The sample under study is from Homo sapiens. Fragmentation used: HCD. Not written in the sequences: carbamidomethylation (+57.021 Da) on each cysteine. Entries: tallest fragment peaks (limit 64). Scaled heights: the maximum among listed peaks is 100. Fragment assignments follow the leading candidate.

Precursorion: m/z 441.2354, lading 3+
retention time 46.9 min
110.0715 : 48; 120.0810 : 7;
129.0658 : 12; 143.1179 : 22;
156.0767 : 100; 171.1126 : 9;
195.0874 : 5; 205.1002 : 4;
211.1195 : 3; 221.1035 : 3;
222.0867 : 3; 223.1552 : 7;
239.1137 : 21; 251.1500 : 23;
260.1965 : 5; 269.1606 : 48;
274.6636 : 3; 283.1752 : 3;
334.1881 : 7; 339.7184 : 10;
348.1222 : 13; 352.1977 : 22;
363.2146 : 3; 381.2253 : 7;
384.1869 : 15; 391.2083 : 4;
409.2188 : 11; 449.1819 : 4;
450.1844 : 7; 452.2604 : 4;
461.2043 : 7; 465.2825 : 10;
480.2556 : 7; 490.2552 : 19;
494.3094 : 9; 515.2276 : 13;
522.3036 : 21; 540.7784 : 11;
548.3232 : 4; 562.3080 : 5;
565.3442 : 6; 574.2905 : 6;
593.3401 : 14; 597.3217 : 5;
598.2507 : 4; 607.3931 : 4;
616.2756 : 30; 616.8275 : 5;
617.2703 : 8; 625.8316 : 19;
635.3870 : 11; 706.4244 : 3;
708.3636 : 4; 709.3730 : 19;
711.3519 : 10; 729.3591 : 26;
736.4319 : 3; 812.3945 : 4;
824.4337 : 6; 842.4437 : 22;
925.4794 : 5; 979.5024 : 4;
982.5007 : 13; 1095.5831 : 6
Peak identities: 110.07: imm. H; 129.07: b2; 143.12: internal-GL-CO; 156.08: y1; 171.11: internal-GL; 211.12: internal-TH-CO; 221.10: internal-TH-H2O; 239.11: internal-TH; 251.15: y2-H2O; 269.16: y2; 334.19: internal-LTH-H2O; 348.12: internal-TMD; 352.20: internal-LTH; 384.19: y3; 409.22: internal-GLTH; 452.26: a5; 461.20: internal-ITMD; 465.28: internal-LTHI; 480.26: b5; 490.26: y8++; 515.23: y4; 540.78: y9++; 565.34: a6; 593.34: b6; 597.32: y10++; 616.28: y5; 616.83: y11-H2O++; 625.83: y11++; 706.42: b7; 711.35: y6-H2O; 729.36: y6; 824.43: y7-H2O; 842.44: y7; 979.50: y8
Ranked matches:
  AGLTHIITMDLH (prob. 50%)
  AGLTHLITMDLH (prob. 50%)
Measured neutral mass: 1320.684 Da